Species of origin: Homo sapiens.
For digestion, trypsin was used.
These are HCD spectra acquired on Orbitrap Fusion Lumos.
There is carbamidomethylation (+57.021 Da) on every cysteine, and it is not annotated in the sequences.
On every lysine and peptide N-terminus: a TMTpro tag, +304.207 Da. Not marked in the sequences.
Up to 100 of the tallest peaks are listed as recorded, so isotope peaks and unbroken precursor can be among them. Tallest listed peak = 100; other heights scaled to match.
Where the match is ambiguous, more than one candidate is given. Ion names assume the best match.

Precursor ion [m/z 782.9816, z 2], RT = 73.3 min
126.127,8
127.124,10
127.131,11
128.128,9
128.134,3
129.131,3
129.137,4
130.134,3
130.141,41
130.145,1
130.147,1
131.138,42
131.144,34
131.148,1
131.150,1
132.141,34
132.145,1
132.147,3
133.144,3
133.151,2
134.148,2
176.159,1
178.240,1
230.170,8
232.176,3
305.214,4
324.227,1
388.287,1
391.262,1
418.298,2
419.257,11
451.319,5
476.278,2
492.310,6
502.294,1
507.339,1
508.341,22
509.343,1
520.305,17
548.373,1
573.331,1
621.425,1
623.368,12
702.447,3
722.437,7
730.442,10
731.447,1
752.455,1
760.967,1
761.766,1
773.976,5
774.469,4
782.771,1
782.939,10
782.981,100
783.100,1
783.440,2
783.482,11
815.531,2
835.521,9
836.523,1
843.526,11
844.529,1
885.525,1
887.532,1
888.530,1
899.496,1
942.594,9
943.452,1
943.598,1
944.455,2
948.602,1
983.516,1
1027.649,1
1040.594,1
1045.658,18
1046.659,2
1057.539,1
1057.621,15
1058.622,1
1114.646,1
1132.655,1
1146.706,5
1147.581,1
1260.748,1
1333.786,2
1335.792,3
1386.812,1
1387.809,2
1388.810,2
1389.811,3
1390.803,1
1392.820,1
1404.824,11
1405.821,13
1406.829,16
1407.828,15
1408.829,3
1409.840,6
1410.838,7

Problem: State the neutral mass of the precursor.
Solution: In daltons, 1563.949, from (m/z − 1.00728) × 2.

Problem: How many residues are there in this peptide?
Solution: Residue count: 9.

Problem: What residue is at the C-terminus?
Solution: Lysine (K).

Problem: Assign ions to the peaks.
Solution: 782.981: precursor^2 | 131.138: reporter ion | 130.141: reporter ion | 132.141: reporter ion | 131.144: reporter ion | 508.341: y2 | 1045.658: y7 | 520.305: b2 | 1057.621: b7 | 623.368: y3 | 419.257: b1 | 783.482: precursor^2 iso1 | 843.526: b5 | 127.131: reporter ion | 127.124: reporter ion | 730.442: b4 | 835.521: y5 | 942.594: b6 | 128.128: reporter ion | 126.127: reporter ion | 722.437: y4 | 492.310: a2 | 1146.706: y8 | 773.976: precursor-H2O^2 | 451.319: y1 | 305.214: tag ion | 129.137: reporter ion | 702.447: a4 | 129.131: reporter ion | 132.147: reporter ion | 130.134: reporter ion | 133.144: reporter ion | 128.134: reporter ion | 134.148: reporter ion | 1046.659: y7 iso1 | 133.151: reporter ion | 815.531: a5 | 502.294: b2-H2O | 1058.622: b7 iso1 | 131.148: reporter ion | 1114.646: b8 | 509.343: y2 iso1 | 130.145: reporter ion | 1027.649: y7-H2O | 948.602: y6 | 130.147: reporter ion | 131.150: reporter ion | 324.227: internal PIL | 391.262: a1 | 836.523: y5 iso1 | 1040.594: b7-NH3 | 943.598: b6 iso1 | 844.529: b5 iso1 | 731.447: b4 iso1 | 132.145: reporter ion

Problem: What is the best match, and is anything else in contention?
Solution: NTPILVDGK (99%)

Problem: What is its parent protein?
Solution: Glucose-6-phosphate isomerase (GPI, P06744), residues 108 to 116.